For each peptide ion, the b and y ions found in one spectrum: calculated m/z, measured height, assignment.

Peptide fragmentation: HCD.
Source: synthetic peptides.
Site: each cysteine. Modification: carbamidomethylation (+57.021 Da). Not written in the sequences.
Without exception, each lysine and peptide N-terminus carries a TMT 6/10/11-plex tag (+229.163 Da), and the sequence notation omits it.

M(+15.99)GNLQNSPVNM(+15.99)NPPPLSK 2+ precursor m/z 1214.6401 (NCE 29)
376.276   1300 = y1
377.206   300 = b1
463.308   1200 = y2
548.270   300 = b3
661.354   500 = b4
673.445   1000 = y4
770.497   2500 = y5
789.413   700 = b5
867.550   10000 = y6
903.456   800 = b6
981.593   900 = y7
990.488   1600 = b7
1128.628   400 = y8
1186.609   700 = b9
1242.671   500 = y9
1300.652   400 = b10
1438.793   800 = y11
1447.687   300 = b11
1525.825   300 = y12
1561.730   1700 = b12
1639.868   200 = y13
1658.783   100 = b13

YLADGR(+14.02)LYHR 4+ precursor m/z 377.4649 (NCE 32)
156.593   100 = y2++
175.119   3101 = y1
272.493   600 = y6+++
312.178   800 = y2
393.234   10000 = b1
408.235   5098 = y6++
460.264   100 = b6++
465.749   4500 = y7++
475.241   800 = y3
501.267   3201 = y8++
506.318   3201 = b2
577.355   300 = b3
588.325   900 = y4
692.382   300 = b4

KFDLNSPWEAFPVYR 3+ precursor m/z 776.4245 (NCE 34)
175.119   1400 = y1
267.655   200 = y4++
294.218   500 = b1++
338.182   300 = y2
367.752   300 = b2++
425.265   10000 = b3++
437.251   100 = y3
481.807   1300 = b4++
534.303   2500 = y4
538.829   5000 = b5++
582.345   5898 = b6++
587.428   400 = b1
626.311   200 = y10++
630.871   700 = b7++
681.372   1400 = y5
723.911   1400 = b8++
734.497   100 = b2
752.409   2800 = y6
788.432   2800 = b9++
823.951   2600 = b10++
849.523   600 = b3
881.452   1899 = y7
897.485   900 = b11++
962.608   200 = b4
995.546   100 = b13++
1067.531   1100 = y8
1076.651   800 = b5
1163.682   600 = b6
1164.584   2000 = y9
1251.616   500 = y10
1365.659   200 = y11
1478.743   700 = y12

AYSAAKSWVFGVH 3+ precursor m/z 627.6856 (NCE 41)
156.077   10000 = y1
255.145   400 = y2
301.207   900 = b1
312.167   300 = y3
459.235   100 = y4
464.271   400 = b2
525.821   700 = b6++
551.303   300 = b3
569.337   1700 = b7++
622.340   500 = b4
662.377   1801 = b8++
693.377   400 = b5
711.911   1300 = b9++
785.445   700 = b10++
813.956   500 = b11++

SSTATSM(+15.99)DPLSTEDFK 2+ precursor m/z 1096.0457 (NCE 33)
317.202   1500 = b1
376.276   2600 = y1
404.234   1200 = b2
505.282   2000 = b3
523.344   10000 = y2
576.319   2700 = b4
583.319   100 = y8++
638.371   1700 = y3
677.367   2400 = b5
764.399   1400 = b6
767.414   1200 = y4
868.461   1200 = y5
911.434   500 = b7
955.493   1801 = y6
1026.461   3899 = b8
1068.578   300 = y7
1165.630   8101 = y8
1236.598   300 = b10
1280.657   600 = y9
1323.630   100 = b11
1424.678   100 = b12
1514.725   100 = y11
1615.772   100 = y12
1668.747   300 = b14

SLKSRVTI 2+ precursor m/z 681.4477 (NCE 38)
233.150   700 = y2
317.202   3401 = b1
430.286   1600 = b2
437.792   700 = b4++
466.808   1000 = y6++
488.319   800 = y4
515.842   10000 = b5++
523.350   900 = y7++
565.377   2600 = b6++
575.351   1700 = y5
615.900   5400 = b7++
787.544   900 = b3
874.576   700 = b4
932.609   1600 = y6
1030.677   800 = b5
1045.693   1899 = y7

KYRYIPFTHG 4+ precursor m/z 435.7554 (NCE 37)
213.098   4600 = y2
279.637   300 = y5++
294.218   1000 = b1++
302.869   3701 = b3+++
314.146   1100 = y3
357.223   2800 = b4+++
375.749   1100 = b2++
394.918   4700 = b5+++
427.269   10000 = b6+++
453.800   1400 = b3++
461.214   400 = y4
476.292   2800 = b7+++
509.974   800 = b8+++
535.332   1600 = b4++
558.267   1000 = y5
587.428   200 = b1
591.874   2600 = b5++
640.400   1000 = b6++
713.934   1300 = b7++

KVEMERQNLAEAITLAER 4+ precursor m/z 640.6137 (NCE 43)
175.119   10000 = y1
294.218   1000 = b1++
304.162   400 = y2
343.752   400 = b2++
375.199   1000 = y3
408.273   1300 = b3++
411.246   300 = b6+++
473.793   600 = b4++
488.283   900 = y4
491.946   700 = b8+++
529.641   400 = b9+++
538.315   1200 = b5++
553.320   1300 = b10+++
587.428   500 = b1
589.330   2700 = y5
596.334   2800 = b11+++
616.365   1100 = b6++
620.013   1600 = b12+++
702.414   1000 = y6
737.416   700 = b8++
773.452   1500 = y7
793.958   400 = b9++
829.477   400 = b10++
893.998   2000 = b11++
902.494   1100 = y8
929.516   1000 = b12++
973.531   1000 = y9
1086.615   300 = y10

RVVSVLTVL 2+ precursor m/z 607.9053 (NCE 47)
132.102   1300 = y1
231.170   1801 = y2
336.224   10000 = b4++
385.758   6802 = b5++
386.271   3899 = b1
442.300   4600 = b6++
485.340   800 = b2
492.824   800 = b7++
584.408   1000 = b3
671.440   5000 = b4
770.509   5698 = b5
883.593   1801 = b6
984.640   500 = b7

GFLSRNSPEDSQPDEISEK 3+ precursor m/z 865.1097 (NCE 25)
376.276   800 = y1
395.742   100 = b5++
434.260   100 = b2
452.764   200 = b6++
496.280   400 = b7++
505.318   300 = y2
523.782   1300 = y7++
592.350   1200 = y3
609.327   900 = b9++
666.841   10000 = b10++
705.434   600 = y4
710.357   400 = b11++
774.386   3899 = b12++
801.888   200 = y12++
822.913   100 = b13++
834.477   2000 = y5
880.426   3601 = b14++
944.947   1300 = b15++
949.504   200 = y6
991.552   100 = b7
1001.489   900 = b16++
1045.005   200 = b17++
1046.557   2300 = y7
1109.527   800 = b18++
1154.069   100 = y18++
1174.615   200 = y8
1261.647   3501 = y9
1332.675   200 = b10
1376.674   200 = y10
1547.765   400 = b12

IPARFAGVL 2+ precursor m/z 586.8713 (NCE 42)
132.102   900 = y1
231.170   1700 = y2
288.192   100 = y3
334.226   2400 = b4++
343.254   9800 = b1
440.307   200 = b2
443.279   300 = b6++
471.790   1400 = b7++
511.344   1300 = b3
521.324   500 = b8++
662.398   400 = y6
733.436   300 = y7
830.488   10000 = y8
942.572   200 = b7

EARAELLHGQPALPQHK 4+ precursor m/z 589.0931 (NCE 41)
257.171   2200 = y2++
293.679   600 = b3++
329.198   300 = b4++
359.213   1300 = b1
369.727   400 = y4++
376.276   8501 = y1
383.891   1100 = b8+++
393.719   5000 = b5++
402.238   700 = y9+++
402.898   800 = b9+++
430.250   500 = b2
445.584   1000 = b10+++
450.261   4800 = b6++
506.803   10000 = b7++
513.335   6099 = y2
523.314   200 = y12+++
566.328   300 = y13+++
575.333   3301 = b8++
586.351   400 = b3
603.843   5400 = b9++
641.393   800 = y3
667.873   3000 = b10++
716.399   200 = b11++
738.446   2300 = y4
751.917   200 = b12++
786.431   2400 = b5
884.507   200 = y14++
899.515   2200 = b6
1012.599   2300 = b7
1149.658   400 = b8
1206.679   300 = b9